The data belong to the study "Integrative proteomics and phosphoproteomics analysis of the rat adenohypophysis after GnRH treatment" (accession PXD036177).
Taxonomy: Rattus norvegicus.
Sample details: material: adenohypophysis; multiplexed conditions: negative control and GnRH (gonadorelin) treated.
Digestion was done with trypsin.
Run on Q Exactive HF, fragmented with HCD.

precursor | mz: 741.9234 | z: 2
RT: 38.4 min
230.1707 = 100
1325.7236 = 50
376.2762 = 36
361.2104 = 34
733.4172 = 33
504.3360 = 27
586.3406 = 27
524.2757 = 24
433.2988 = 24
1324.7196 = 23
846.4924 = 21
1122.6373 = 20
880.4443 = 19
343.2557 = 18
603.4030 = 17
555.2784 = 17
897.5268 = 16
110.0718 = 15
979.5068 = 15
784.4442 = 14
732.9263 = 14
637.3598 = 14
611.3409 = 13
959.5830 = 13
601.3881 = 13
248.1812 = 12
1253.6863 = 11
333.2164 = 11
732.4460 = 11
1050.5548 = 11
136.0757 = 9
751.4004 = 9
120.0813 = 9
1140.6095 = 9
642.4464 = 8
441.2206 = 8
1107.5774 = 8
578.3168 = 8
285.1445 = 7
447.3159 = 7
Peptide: [TMT6plex]-MYLNEVAGK[TMT6plex]
Confidence: 0.99
Modified residues: a TMT 6/10/11-plex tag on the N-terminus and a TMT 6/10/11-plex tag on K9; Elemental formula: C61[13C]8H113N13[15N]2O18S; Monoisotopic mass: 1481.8318 Da; Explained intensity: 62%; Backbone bonds with an ion: 8 of 8; Species: Rattus norvegicus; Neutral mass: 1481.832 Da; Specificity: one end was not made by the enzyme
Explained peaks:
230.1707 = 100 whole tag
1325.7236 = 50 n/a
376.2762 = 36 y1
361.2104 = 34 b1
733.4172 = 33 precursor-NH3 2+
504.3360 = 27 y3
586.3406 = 27 n/a
524.2757 = 24 b2
433.2988 = 24 y2
1324.7196 = 23 n/a
846.4924 = 21 y6
1122.6373 = 20 y8
880.4443 = 19 b5
343.2557 = 18 n/a
603.4030 = 17 y4
555.2784 = 17 n/a
897.5268 = 16 n/a
110.0718 = 15 n/a
979.5068 = 15 b6
784.4442 = 14 n/a
732.9263 = 14 precursor-H2O 2+
637.3598 = 14 b3
611.3409 = 13 n/a
959.5830 = 13 y7
601.3881 = 13 n/a
248.1812 = 12 n/a
1253.6863 = 11 n/a
333.2164 = 11 a1
732.4460 = 11 y5
1050.5548 = 11 b7
136.0757 = 9 imm Y
751.4004 = 9 b4
120.0813 = 9 n/a
1140.6095 = 9 n/a
642.4464 = 8 n/a
441.2206 = 8 n/a
1107.5774 = 8 b8
578.3168 = 8 n/a
285.1445 = 7 n/a
447.3159 = 7 n/a